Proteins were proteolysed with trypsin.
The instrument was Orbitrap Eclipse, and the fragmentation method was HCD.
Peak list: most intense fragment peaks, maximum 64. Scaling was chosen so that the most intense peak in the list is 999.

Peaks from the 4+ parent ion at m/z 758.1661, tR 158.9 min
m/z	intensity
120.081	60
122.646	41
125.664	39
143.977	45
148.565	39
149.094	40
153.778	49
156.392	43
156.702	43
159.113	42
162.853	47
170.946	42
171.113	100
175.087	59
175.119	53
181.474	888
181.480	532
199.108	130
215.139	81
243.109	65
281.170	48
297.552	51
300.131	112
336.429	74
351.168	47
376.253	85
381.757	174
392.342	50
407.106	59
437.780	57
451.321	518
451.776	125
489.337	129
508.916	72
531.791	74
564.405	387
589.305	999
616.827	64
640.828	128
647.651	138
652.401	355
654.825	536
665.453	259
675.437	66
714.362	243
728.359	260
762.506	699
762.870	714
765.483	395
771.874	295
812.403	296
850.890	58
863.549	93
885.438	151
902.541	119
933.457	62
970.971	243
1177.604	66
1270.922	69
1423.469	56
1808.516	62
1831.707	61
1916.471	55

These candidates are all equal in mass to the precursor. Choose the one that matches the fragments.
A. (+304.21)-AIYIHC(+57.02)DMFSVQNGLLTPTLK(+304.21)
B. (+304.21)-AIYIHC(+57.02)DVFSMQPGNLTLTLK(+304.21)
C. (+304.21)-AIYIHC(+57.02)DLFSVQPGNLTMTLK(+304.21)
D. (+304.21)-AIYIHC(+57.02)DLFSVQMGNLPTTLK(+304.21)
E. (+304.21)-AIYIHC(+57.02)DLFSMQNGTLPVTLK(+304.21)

(A)
Compare the matched b and y ions: 20 for A, 13 for B, 12 for C, 13 for D and 12 for E.

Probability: 0.99
Assignments: 589.305 (b7^2+); 762.870 (b10-H2O^2+); 762.506 (y4); 654.825 (b8^2+); 451.321 (y1); 765.483 (b4); 564.405 (y2); 652.401 (b3); 812.403 (b11-H2O^2+); 771.874 (b10^2+); 728.359 (b9^2+); 665.453 (y3); 970.971 (b14^2+); 381.757 (y4^2+); 885.438 (b12^2+); 199.108 (TP internal); 489.337 (b2); 451.776 (b5^2+); 902.541 (b5); 300.131 (QNG internal); 171.113 (GL internal); 863.549 (y5); 376.253 (b1); 215.139 (LT internal); 531.791 (b6^2+); 1177.604 (b7); 243.109 (QN internal); 933.457 (b13-H2O^2+); 120.081 (imm. F); 407.106 (C(+57.02)DM internal)